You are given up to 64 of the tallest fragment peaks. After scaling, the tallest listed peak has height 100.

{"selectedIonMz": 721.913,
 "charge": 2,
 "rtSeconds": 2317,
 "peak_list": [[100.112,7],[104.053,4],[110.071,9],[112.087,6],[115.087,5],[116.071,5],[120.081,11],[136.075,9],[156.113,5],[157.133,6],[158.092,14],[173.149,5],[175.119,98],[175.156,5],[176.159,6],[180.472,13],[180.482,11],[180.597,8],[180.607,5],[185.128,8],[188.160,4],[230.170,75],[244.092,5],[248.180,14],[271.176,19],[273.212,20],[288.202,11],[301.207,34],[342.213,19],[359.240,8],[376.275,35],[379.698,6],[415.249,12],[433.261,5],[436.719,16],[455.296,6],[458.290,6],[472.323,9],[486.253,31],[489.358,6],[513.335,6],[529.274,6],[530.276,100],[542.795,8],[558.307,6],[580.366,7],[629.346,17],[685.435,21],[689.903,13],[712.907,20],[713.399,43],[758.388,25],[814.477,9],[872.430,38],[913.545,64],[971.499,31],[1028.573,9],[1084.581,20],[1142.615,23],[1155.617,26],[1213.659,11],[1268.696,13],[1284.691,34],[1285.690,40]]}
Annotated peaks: 530.28: b3 | 175.12: y1 | 230.17: intact tag | 913.55: y8 | 713.40: precursor-NH3^2+ | 872.43: b6 | 301.21: b1 | 971.50: b7 | 1155.62: b9 | 758.39: b5 | 1142.62: y10 | 685.44: y6 | 1084.58: b8 | 712.91: precursor-H2O^2+ | 273.21: a1 | 342.21: y3-NH3 | 271.18: y2-NH3 | 629.35: b4 | 158.09: y1-NH3 | 1268.70: b10 | 415.25: b2 | 288.20: y2 | 814.48: y7 | 1028.57: y9 | 472.32: y4 | 359.24: y3 | 185.13: LA internal | 455.30: y4-NH3 | 112.09: imm(R-NH3) | 157.13: LA-CO internal | 244.09: EN internal
Shortlist:
#1 [+229.1629]-ANDVENVLALR	confident, 99%
Modified residues: a TMT 6/10/11-plex tag on the N-terminus | Molecular formula: C59[13C]4H108N17[15N]O20 | Bond coverage: 10 of 10 | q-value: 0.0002 | Protein match: Methylenetetrahydrofolate reductase (metF, A0A6P1ZMM6) | Location: 97-107 | Species: Oceanidesulfovibrio marinus | Precursor neutral mass: 1441.811 Da | Order not fixed by the main ion series: none

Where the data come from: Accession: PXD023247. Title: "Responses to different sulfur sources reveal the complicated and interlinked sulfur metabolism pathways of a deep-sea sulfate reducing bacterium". The origin of the sample is Oceanidesulfovibrio marinus. Sample details: run type: fraction series; strain: CS1; material: cells. Protease for the digest: trypsin. Fragment spectra were generated by HCD and measured on Q Exactive Plus.